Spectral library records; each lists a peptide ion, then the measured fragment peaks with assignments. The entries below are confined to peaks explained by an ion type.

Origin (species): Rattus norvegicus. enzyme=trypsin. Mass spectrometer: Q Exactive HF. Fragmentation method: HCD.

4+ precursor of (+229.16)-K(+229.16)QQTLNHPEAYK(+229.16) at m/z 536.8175
101.072 : 6 [imm Q],
110.072 : 96 [imm H],
136.076 : 9 [imm Y],
199.108 : 25 [PE-CO internal],
227.103 : 30 [PE internal],
230.171 : 28 [intact tag],
298.140 : 14 [PEA internal],
376.276 : 48 [y1+],
409.733 : 7 [y5-H2O++],
418.740 : 49 [y5++],
436.932 : 7 [b7+++],
472.804 : 9 [b4++],
512.297 : 16 [b9+++],
529.347 : 16 [b5++],
539.340 : 29 [y2+],
586.364 : 100 [b6++],
610.377 : 62 [y3+],
646.383 : 14 [b7-NH3++],
654.894 : 57 [b7++],
721.408 : 7 [y4-H2O+],
739.421 : 30 [y4+],
836.472 : 22 [y5+],
1171.724 : 13 [b6+]
Match probability: 99%

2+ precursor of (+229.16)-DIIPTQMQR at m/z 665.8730
101.072 : 16 [imm Q],
112.088 : 9 [imm R-NH3],
158.092 : 10 [y1-NH3+],
175.119 : 70 [y1+],
230.171 : 100 [intact tag],
286.150 : 12 [y2-NH3+],
345.197 : 52 [b1+],
430.288 : 20 [a2+],
458.282 : 42 [b2+],
571.366 : 68 [b3+],
656.872 : 12 [parent-H2O++],
657.362 : 29 [parent-NH3++],
743.356 : 9 [y6-NH3+],
760.375 : 41 [y6+],
769.469 : 10 [b5+],
897.528 : 12 [b6+],
986.546 : 24 [y8+],
1156.621 : 8 [b8+]
Match probability: 99%

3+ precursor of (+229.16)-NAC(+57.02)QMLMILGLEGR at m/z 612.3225
101.072 : 12 [imm Q],
104.053 : 63 [imm M],
158.093 : 9 [y1-NH3+],
175.119 : 10 [y1+],
230.171 : 39 [intact tag],
232.141 : 29 [y2+],
361.183 : 9 [y3+],
415.249 : 14 [b2+],
531.290 : 100 [y5+],
575.279 : 17 [b3+],
644.375 : 73 [y6+],
703.341 : 80 [b4+],
757.459 : 41 [y7+],
834.382 : 70 [b5+],
888.500 : 44 [y8+],
947.466 : 44 [b6+],
1001.574 : 12 [y9+],
1078.509 : 29 [b7+]
Match probability: 99%

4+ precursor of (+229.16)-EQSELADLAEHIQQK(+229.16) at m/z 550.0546
101.071 : 10 [imm Q],
102.056 : 31 [imm E],
110.072 : 26 [imm H],
230.171 : 59 [intact tag],
300.154 : 12 [LAD internal],
338.145 : 9 [AEH internal],
376.276 : 95 [y1+],
441.772 : 25 [y5++],
451.230 : 8 [LAEH internal],
487.267 : 22 [b2+],
504.336 : 27 [y2+],
541.812 : 24 [y7++],
556.293 : 18 [b3-H2O+],
574.301 : 23 [b3+],
598.352 : 25 [y8++],
615.372 : 11 [y3-NH3+],
632.395 : 46 [y3+],
655.869 : 32 [y9++],
691.388 : 38 [y10++],
703.347 : 100 [b4+],
745.482 : 24 [y4+],
747.936 : 12 [y11++],
816.432 : 23 [b5+],
882.540 : 9 [y5+],
1002.495 : 8 [b7+]
Match probability: 99%

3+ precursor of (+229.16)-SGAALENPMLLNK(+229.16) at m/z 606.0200
102.056 : 13 [imm E],
200.104 : 5 [GAA internal],
201.105 : 12 [PM-CO internal],
226.082 : 8 [EN-H2O internal],
229.100 : 16 [PM internal],
230.170 : 49 [intact tag],
244.093 : 14 [EN internal],
342.186 : 9 [PML internal],
357.178 : 7 [LEN internal],
376.275 : 62 [y1+],
445.259 : 5 [b3+],
472.795 : 4 [y6++],
473.299 : 8 [y2-NH3+],
490.319 : 81 [y2+],
516.298 : 43 [b4+],
586.379 : 6 [y3-NH3+],
603.403 : 72 [y3+],
629.383 : 42 [b5+],
716.489 : 53 [y4+],
758.425 : 44 [b6+],
847.523 : 8 [y5+],
855.440 : 4 [b7-NH3+],
872.469 : 100 [b7+],
944.578 : 10 [y6+],
1100.566 : 5 [b9+]
Match probability: 99%

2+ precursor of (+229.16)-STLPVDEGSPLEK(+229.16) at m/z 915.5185
230.171 : 59 [intact tag],
289.208 : 5 [a1+],
317.203 : 18 [b1+],
376.276 : 58 [y1+],
418.251 : 43 [b2+],
487.307 : 11 [y2-H2O+],
503.340 : 24 [a3+],
505.321 : 15 [y2+],
513.326 : 9 [b3-H2O+],
531.335 : 100 [b3+],
650.353 : 6 [y10++],
715.458 : 38 [y4+],
727.459 : 10 [b5+],
802.492 : 8 [y5+],
842.484 : 46 [b6+],
859.510 : 22 [y6+],
906.508 : 36 [parent-H2O++],
970.540 : 5 [y7-H2O+],
971.529 : 17 [b7+],
988.552 : 42 [y7+],
1028.548 : 5 [b8+],
1103.578 : 14 [y8+],
1115.578 : 16 [b9+],
1194.631 : 6 [b10-H2O+],
1299.702 : 77 [y10+],
1513.825 : 5 [y12+]
Match probability: 99%